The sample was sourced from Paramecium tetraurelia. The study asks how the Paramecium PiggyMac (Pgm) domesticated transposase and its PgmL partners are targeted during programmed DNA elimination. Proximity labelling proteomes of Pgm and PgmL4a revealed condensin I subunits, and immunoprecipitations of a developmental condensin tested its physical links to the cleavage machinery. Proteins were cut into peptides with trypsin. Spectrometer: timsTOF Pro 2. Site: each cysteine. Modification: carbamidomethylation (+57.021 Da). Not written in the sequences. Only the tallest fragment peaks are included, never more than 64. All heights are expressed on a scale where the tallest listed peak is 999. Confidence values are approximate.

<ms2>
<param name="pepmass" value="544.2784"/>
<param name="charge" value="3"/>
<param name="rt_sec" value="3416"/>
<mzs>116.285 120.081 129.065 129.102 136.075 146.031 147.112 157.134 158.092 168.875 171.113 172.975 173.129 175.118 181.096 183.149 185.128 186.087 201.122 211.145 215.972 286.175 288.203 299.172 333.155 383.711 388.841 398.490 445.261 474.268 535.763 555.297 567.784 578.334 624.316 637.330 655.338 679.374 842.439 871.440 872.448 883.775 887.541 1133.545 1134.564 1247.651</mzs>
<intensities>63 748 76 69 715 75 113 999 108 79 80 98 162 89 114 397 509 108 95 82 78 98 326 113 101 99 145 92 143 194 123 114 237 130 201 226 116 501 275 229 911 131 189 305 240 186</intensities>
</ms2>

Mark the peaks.
| m/z | ion |
|---|---|
| 120.081 | immonium F |
| 129.102 | y_1-H2O |
| 136.075 | immonium Y |
| 147.112 | y_1 |
| 158.092 | a_2 |
| 186.087 | b_2 |
| 299.172 | b_3 |
| 333.155 | int(GQF) |
| 555.297 | b_5 |
| 578.334 | y_5 |
| 624.316 | b_6-H2O |
| 679.374 | y_6 |
| 842.439 | y_7 |

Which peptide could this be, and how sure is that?
NAIQQSFYTGQFVK
Match confidence: high, 99%
Could also be: n/a

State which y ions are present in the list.
y1, y5, y6 and y7.